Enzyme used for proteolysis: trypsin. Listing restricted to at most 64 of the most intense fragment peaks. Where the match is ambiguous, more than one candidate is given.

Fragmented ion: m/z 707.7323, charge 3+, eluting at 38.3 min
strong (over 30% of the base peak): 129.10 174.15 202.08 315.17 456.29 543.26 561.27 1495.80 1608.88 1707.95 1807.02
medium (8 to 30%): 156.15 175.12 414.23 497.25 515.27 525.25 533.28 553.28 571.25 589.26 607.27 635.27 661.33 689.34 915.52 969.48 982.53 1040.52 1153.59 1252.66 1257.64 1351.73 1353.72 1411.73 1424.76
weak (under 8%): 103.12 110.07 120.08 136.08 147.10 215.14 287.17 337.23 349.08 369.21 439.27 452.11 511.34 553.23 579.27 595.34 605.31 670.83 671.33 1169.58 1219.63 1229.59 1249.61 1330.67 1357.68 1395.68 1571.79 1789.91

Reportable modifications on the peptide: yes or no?
No modifications to list.

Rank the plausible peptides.
SNIVVIAATNRPNSIDPALR (0.99)

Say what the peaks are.
m/z 175.12: y1
m/z 456.29: y4
m/z 982.53: y9
m/z 1353.72: y12
m/z 1424.76: y13
m/z 1495.80: y14
m/z 1608.88: y15
m/z 1707.95: y16
m/z 1807.02: y17
m/z 202.08: b2
m/z 315.17: b3
m/z 414.23: b4
m/z 439.27: y4-NH3
m/z 287.17: a3

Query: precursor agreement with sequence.
Computed m/z 707.7307, giving +2.3 ppm error.

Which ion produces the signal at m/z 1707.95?
The peak at m/z 1707.95 is y16: the last 16 residues (VIAATNRPNSIDPALR), charge 1+.

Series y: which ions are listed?
y1, y4, y9, y12, y13, y14, y15, y16 and y17.